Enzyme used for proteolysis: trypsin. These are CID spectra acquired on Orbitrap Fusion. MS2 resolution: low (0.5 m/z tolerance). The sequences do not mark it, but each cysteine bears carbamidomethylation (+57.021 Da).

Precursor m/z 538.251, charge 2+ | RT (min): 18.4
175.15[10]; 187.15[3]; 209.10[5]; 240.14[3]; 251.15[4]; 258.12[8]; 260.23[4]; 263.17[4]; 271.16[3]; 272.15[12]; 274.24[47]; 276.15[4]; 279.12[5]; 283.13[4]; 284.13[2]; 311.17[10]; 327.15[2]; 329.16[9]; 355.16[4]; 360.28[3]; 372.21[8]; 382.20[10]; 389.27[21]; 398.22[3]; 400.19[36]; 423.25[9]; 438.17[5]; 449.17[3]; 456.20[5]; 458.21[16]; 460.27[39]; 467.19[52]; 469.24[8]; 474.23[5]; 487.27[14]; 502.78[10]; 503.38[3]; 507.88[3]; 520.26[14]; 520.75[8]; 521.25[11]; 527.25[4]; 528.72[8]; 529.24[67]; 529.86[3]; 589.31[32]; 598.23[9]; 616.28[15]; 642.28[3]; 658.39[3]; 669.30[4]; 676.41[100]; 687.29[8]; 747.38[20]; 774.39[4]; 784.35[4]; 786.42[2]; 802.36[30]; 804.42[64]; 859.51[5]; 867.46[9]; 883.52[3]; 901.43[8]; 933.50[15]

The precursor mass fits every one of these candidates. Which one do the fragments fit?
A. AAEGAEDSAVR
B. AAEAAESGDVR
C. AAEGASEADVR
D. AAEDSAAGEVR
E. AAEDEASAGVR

Choose C, AAEGASEADVR. Counting the matched b and y ions gives 14 for A, 11 for B, 19 for C, 12 for D and 9 for E.

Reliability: 99%
Fragment assignments:
175.15 → y_1+ +R
274.24 → y_2+ +V
389.27 → y_3+ +D
460.27 → y_4+ +A
589.31 → y_5+ +E
676.41 → y_6+ +S
747.38 → y_7+ +A
804.42 → y_8+ +G
933.50 → y_9+ +E
467.19 → y_9++
502.78 → y_10++ +A
272.15 → b_3+ +AAE
329.16 → b_4+ +G
400.19 → b_5+ +A
487.27 → b_6+ +S
616.28 → b_7+ +E
687.29 → b_8+ +A
802.36 → b_9+ +D
901.43 → b_10+ +V
658.39 → y_6-H2O+
786.42 → y_8-H2O+
458.21 → y_9-H2O++
311.17 → b_4-H2O+
382.20 → b_5-H2O+
469.24 → b_6-H2O+
598.23 → b_7-H2O+
669.30 → b_8-H2O+
784.35 → b_9-H2O+
883.52 → b_10-H2O+
774.39 → a_9+
529.24 → p-H2O++